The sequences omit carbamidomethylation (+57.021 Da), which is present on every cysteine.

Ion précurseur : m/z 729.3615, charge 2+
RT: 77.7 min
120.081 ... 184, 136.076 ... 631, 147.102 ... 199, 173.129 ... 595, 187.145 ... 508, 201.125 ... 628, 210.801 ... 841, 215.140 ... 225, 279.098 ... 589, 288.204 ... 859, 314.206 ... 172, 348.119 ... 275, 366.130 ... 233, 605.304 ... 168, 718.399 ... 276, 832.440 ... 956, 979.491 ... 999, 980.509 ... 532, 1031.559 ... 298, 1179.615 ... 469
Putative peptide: YDSLFNLMADLR
Confidence: 99%
Runners-up: n/a
Formula: C65H100N16O20S; Calculated mass: 1456.7021 Da; Precursor mass error: +4.4 ppm; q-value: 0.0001; Protein's organism: Brucella abortus; Observed mass: 1456.708 Da; Order not fixed by the main ion series: Y1-D2, M8-D10, L11-R12
Annotation:
120.081 ... 184 (imm. F), 136.076 ... 631 (imm. Y), 147.102 ... 199 (unknown), 173.129 ... 595 (internal SL-CO), 187.145 ... 508 (unknown), 201.125 ... 628 (internal SL), 210.801 ... 841 (unknown), 215.140 ... 225 (unknown), 279.098 ... 589 (b2), 288.204 ... 859 (y2), 314.206 ... 172 (unknown), 348.119 ... 275 (b3-H2O), 366.130 ... 233 (b3), 605.304 ... 168 (y5), 718.399 ... 276 (y6), 832.440 ... 956 (y7), 979.491 ... 999 (y8), 980.509 ... 532 (unknown), 1031.559 ... 298 (unknown), 1179.615 ... 469 (y10)

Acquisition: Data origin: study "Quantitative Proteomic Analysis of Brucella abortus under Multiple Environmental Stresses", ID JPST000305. The biological source of the sample is Brucella abortus. Sample conditions: strain: 104-M; material: cells. The proteins were cleaved with trypsin. Spectrometer: Q Exactive.